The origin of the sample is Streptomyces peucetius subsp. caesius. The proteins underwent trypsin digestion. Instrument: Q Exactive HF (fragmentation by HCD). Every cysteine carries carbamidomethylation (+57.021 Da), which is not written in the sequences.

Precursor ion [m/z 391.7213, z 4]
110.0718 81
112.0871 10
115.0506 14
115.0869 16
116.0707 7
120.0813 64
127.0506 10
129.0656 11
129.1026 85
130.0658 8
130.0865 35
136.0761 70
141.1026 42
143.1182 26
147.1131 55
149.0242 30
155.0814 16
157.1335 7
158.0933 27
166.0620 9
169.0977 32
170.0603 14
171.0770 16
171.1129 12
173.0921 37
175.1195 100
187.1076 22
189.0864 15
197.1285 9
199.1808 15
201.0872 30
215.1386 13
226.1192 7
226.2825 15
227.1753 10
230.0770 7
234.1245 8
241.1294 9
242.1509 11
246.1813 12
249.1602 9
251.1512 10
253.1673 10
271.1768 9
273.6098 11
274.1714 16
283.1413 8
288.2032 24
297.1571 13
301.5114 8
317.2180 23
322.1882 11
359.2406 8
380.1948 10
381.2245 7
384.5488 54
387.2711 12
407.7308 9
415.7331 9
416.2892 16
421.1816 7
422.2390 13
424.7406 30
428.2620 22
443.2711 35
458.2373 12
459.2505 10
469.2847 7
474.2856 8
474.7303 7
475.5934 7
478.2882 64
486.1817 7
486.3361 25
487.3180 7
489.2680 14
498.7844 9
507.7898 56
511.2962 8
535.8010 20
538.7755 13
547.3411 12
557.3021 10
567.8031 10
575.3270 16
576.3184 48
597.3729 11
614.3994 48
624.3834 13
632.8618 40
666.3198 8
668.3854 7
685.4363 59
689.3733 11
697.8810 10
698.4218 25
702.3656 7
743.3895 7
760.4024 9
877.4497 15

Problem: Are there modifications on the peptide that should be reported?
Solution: Nope.

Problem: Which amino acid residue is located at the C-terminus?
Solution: Arginine, i.e. R.

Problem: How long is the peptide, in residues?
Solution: Residues: 13.

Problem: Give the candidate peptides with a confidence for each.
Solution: VAELHEIREQALR
Estimated confidence: very strong, 99%

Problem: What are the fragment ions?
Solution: y1 (175.1195), immonium H (110.0718), y8^2 (507.7898), y9^3 (384.5488), y9^2 (576.3184), y10^2 (632.8618), y7^2 (443.2711), y1-NH3 (158.0933), a2 (143.1182), y2 (288.2032), y10^3 (422.2390), b2 (171.1129), immonium R-NH3 (112.0871), internal ELH (380.1948), y9-NH3^2 (567.8031), y8-H2O^2 (498.7844), y2-NH3 (271.1768), y3 (359.2406)
Probably co-isolated: IRGTFNAVAVK, 3+, precursor 392.57. Ions: y1 (147.1131), y2 (246.1813), y3 (317.2180), y4 (416.2892), b4 (428.2620), b5 (575.3270), b6 (689.3733)